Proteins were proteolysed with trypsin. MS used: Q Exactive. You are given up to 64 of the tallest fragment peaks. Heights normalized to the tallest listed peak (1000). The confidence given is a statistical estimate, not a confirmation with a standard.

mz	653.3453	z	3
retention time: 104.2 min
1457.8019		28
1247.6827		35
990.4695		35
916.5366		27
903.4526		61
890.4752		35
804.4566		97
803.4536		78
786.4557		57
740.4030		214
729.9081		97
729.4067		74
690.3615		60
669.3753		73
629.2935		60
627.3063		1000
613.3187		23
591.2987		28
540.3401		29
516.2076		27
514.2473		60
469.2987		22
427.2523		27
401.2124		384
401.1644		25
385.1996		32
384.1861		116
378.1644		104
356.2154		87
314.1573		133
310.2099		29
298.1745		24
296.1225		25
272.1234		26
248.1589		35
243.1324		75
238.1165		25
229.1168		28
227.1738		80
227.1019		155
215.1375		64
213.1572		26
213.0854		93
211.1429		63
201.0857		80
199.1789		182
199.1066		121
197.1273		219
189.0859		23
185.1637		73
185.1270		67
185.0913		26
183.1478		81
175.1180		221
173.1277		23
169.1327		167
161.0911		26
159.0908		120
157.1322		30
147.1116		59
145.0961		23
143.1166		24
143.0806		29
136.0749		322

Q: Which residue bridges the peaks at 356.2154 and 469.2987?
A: The gap amounts to 113.0833; the matching residue is leucine or isoleucine (L/I) at residue mass 113.0841.

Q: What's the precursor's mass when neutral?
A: Taking the proton mass 1.00728 off the m/z and then multiplying by 3 gives 1957.014 Da.

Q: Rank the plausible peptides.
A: IIELAEALDSYIPEPER (prob. 0.99)

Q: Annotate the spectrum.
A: immonium Y = 136.0749 | int. LA-CO = 157.1322 | y1 = 175.1180 | int. IP-CO = 183.1478 | int. LA = 185.1270 | int. PE-CO = 199.1066 | a2 = 199.1789 | int. AE = 201.0857 | int. IP = 211.1429 | int. IE-CO = 215.1375 | int. PE = 227.1019 | b2 = 227.1738 | int. LD = 229.1168 | int. IE = 243.1324 | int. AEA = 272.1234 | y5²⁺ = 314.1573 | b3 = 356.2154 | y3-NH3 = 384.1861 | y3 = 401.2124 | int. IELA = 427.2523 | b4 = 469.2987 | b5 = 540.3401 | y5 = 627.3063 | b6 = 669.3753 | y7 = 903.4526

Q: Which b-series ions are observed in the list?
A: b2, b3, b4, b5 and b6.

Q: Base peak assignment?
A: Peak m/z 627.3063 -> y5: the last 5 residues (PEPER), charge 1+.